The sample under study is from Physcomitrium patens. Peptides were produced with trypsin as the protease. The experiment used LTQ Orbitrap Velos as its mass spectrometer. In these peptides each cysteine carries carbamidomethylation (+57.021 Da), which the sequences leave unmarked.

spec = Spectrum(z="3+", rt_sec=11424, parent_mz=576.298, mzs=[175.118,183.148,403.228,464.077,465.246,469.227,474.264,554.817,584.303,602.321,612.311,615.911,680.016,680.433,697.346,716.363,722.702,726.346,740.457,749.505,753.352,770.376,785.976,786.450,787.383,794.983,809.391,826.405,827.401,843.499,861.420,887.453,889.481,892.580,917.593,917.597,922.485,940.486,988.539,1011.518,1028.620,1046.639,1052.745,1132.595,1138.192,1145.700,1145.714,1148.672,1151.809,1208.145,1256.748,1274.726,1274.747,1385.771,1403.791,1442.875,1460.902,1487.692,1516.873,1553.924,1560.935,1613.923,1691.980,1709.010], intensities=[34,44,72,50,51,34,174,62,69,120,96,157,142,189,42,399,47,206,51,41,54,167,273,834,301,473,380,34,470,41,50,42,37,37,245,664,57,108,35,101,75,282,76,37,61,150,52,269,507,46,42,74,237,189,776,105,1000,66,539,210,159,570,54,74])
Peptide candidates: {"N[Deamidated]IVHFNTLANQAVER": "98%"}
Chemical formula: C75H119N23O24 | Calculated monoisotopic mass: 1725.8798 Da | Matched intensity: 20% | Backbone bonds with an ion: 10 of 14 | Precursor neutral mass: 1725.872 Da
Ion assignments:
175.118	y1+
403.228	y3+
474.264	y4+
602.321	y5+
716.363	y6+
465.246	b4+
612.311	b5+
726.346	b6+
827.401	b7+
940.486	b8+
1011.518	b9+
770.376	y7-NH3+
809.391	b7-H2O+